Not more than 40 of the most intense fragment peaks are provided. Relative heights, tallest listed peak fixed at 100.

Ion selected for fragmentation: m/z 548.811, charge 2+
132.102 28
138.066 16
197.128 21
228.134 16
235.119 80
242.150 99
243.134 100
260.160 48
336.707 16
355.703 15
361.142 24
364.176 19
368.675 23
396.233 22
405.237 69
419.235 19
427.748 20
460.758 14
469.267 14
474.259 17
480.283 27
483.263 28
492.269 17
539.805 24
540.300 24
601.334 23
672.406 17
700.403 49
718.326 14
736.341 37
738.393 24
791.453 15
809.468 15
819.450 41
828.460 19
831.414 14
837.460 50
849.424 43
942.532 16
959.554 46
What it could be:
* HPFKDLVQL | 0.99
Modified residues: none | Elemental formula: C52H81N13O13 | Calculated monoisotopic mass: 1095.6077 Da | Share of listed intensity explained: 66% | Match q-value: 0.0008 | Source protein: Protein transport protein Sec24A (SEC24A, O95486) | Observed mass: 1095.607 Da | Residues whose order the peaks leave open: F3-L6
Peak identities: y1 at 132.102, y2 at 260.160, y8 at 959.554, y8^2+ at 480.283, b2 at 235.119, b6 at 738.393, b7 at 837.460, b7^2+ at 419.235, b8^2+ at 483.263, y2-H2O at 242.150, y2-NH3 at 243.134, y8-NH3 at 942.532, b3-H2O at 364.176, b4-H2O at 492.269, b7-H2O at 819.450, b8-H2O^2+ at 474.259, a7 at 809.468, prec-H2O^2+ at 539.805, prec-NH3^2+ at 540.300, internal VQ at 228.134, internal PFKDL at 601.334, internal PFKDLV at 700.403

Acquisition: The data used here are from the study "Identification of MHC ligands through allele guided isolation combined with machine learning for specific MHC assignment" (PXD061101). The biological material was derived from Homo sapiens. The study tests how the acetonitrile concentration used to elute MHC class I ligands from C18 cartridges changes which ligands are recovered, including modified peptides and allele-specific ligands. Immunoprecipitated MHC eluates from one cell line lysate were split and eluted with 5%, 20%, 35%, 50% acetonitrile or a sequential mix. The data also support a new MHC class I ligand prediction algorithm. Experimental condition: strain: LP-1; material: cell line MHC class I immunopeptides; extract: 50% acetonitrile C18 elution. No protease was added before measurement. Mass spectrometer: Q Exactive. Fragmentation method: HCD.